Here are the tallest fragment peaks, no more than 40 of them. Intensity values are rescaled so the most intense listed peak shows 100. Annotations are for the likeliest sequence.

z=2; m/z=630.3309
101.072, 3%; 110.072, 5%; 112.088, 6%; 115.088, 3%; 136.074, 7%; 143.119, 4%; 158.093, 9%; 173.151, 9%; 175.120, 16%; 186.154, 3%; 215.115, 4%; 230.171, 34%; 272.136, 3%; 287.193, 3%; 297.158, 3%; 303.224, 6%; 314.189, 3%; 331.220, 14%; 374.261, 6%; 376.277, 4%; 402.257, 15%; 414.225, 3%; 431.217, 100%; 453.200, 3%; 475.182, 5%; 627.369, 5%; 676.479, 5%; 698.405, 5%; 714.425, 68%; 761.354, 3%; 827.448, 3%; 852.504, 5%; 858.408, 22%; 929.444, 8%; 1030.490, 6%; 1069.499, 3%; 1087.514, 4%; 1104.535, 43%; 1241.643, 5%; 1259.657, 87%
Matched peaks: y1 (175.120) | y9 (761.354) | y10 (858.408) | y11 (929.444) | b1 (331.220) | b2 (402.257) | b5 (627.369) | b6 (698.405) | b7 (827.448) | y1-NH3 (158.093) | y2-NH3 (215.115) | y3-NH3 (272.136) | a1 (303.224) | a2 (374.261) | prec (1259.657) | int(APGA) (297.158) | imm. R-NH3 (112.088) | cleaved tag (230.171)
Match: [+229.1629]-TAPGAAEGSGGR (99%)
Modified residues: a TMT 6/10/11-plex tag on the N-terminus | Formula: C48[13C]4H87N16[15N]O19 | Mass error: +0.3 ppm | Backbone bonds with an ion: 7 of 11 | Measured neutral mass: 1258.647 Da | Cleavage: one end was not made by the enzyme | Order not fixed by the main ion series: G4-A5, G8-G11

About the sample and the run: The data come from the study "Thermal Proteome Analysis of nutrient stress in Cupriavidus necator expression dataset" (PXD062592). Taxonomy: Cupriavidus necator H16. The protease used was trypsin. Analysis was carried out on Q Exactive. Note that fragments of known charge are reported as if singly charged.